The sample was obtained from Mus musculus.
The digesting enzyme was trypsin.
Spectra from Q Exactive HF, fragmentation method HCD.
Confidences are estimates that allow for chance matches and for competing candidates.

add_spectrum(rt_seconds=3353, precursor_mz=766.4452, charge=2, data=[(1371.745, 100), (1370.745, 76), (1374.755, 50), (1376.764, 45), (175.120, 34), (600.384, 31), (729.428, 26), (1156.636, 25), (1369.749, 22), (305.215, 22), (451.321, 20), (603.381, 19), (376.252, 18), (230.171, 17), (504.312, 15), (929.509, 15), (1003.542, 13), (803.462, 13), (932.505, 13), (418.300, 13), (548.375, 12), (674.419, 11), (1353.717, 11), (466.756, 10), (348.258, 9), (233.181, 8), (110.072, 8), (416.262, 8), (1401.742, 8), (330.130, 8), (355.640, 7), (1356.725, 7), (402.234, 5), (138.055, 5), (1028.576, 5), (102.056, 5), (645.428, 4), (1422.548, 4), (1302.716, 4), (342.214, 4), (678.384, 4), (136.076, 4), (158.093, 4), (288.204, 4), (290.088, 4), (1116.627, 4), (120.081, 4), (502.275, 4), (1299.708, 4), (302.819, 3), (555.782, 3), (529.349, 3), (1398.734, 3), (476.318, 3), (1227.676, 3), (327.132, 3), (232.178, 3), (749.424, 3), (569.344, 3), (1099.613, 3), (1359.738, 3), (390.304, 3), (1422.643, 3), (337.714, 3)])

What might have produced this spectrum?
1. [+304.2071]-AGAVAEEALGAIR (confidence 99%)

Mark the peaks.
175.12: y1
600.38: y6
729.43: y7
1156.64: y12
305.22: tag ion
603.38: b4
376.25: b1
504.31: b3
929.51: y9
1003.54: b8
803.46: b6
932.51: b7
674.42: b5
348.26: a1
416.26: y4
330.13: internal AEE
1028.58: y10
102.06: imm(E)
342.21: y3-NH3
158.09: y1-NH3
288.20: y2
1116.63: b9
529.35: y5
476.32: a3
1099.61: y11

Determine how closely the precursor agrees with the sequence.
The computed m/z is 766.4418; the error is therefore +4.4 ppm.

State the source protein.
Phosphatidylcholine translocator ABCB4 (Abcb4, P21440), residues 249 to 261.

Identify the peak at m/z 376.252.
m/z 376.252 is b1: the first residue (A), charge 1+.

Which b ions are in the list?
b1, b3, b4, b5, b6, b7, b8 and b9.